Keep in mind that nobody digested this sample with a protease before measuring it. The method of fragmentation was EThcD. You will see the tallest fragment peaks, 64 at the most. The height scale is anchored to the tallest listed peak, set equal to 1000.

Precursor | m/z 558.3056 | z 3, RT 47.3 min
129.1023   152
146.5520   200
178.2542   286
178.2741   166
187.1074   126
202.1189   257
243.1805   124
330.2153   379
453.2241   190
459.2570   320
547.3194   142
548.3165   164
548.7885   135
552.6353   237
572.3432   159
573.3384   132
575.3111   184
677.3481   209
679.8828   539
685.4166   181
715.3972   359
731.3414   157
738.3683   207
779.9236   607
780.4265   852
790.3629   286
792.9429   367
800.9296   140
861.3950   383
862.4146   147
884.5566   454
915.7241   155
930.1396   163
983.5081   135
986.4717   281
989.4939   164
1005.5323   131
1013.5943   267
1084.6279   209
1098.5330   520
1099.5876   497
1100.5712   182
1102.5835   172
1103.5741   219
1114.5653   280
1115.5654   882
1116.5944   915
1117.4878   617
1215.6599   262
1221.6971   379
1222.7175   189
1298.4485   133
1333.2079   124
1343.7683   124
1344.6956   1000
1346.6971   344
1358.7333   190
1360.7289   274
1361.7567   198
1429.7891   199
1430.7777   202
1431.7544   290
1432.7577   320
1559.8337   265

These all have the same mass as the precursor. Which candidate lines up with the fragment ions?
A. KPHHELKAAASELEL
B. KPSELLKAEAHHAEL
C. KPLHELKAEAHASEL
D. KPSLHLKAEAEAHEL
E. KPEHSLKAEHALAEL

Answer: B
Matched ions (b, y, c and z): 5 for A, 24 for B, 5 for C, 10 for D and 7 for E.

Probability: 99%
Peak identities:
- 243.1805: c2
- 330.2153: c3
- 453.2241: z4
- 459.2570: c4
- 552.6353: parent-NH3+++
- 572.3432: c5
- 677.3481: y6
- 679.8828: c12++
- 685.4166: c6
- 715.3972: c13++
- 779.9236: c14++
- 780.4265: c14++ M+1
- 790.3629: z7
- 861.3950: z8
- 884.5566: c8
- 989.4939: z9
- 1013.5943: c9
- 1084.6279: c10
- 1100.5712: y10-H2O
- 1102.5835: z10
- 1215.6599: z11
- 1221.6971: c11
- 1344.6956: z12
- 1358.7333: c12
- 1360.7289: y12
- 1429.7891: c13
- 1431.7544: z13
- 1432.7577: z13 M+1